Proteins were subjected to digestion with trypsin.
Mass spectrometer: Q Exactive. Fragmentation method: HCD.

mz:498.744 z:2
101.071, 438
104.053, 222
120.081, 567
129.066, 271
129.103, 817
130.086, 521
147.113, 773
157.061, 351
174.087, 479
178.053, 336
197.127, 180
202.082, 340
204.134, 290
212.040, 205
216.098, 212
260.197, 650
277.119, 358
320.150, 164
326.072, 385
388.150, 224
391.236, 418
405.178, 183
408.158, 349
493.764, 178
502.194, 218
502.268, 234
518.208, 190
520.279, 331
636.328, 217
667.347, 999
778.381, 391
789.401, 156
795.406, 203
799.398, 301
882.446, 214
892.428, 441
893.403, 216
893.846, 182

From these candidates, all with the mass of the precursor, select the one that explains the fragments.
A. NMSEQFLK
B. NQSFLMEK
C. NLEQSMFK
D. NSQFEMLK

D (NSQFEMLK). Counting the matched b and y ions gives 3 for A, 4 for B, 2 for C and 8 for D.

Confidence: 0.99
Assigned peaks: y1 at 147.113; y2 at 260.197; y3 at 391.236; y4 at 520.279; y5 at 667.347; y6 at 795.406; y7 at 882.446; b2 at 202.082; y1-H2O at 129.103; y1-NH3 at 130.086; y4-H2O at 502.268; y6-NH3 at 778.381; a2 at 174.087; int SQ at 216.098; int FE at 277.119; int QFE at 405.178; int FEM at 408.158; Imm-Q at 101.071; Imm-M at 104.053; Imm-F at 120.081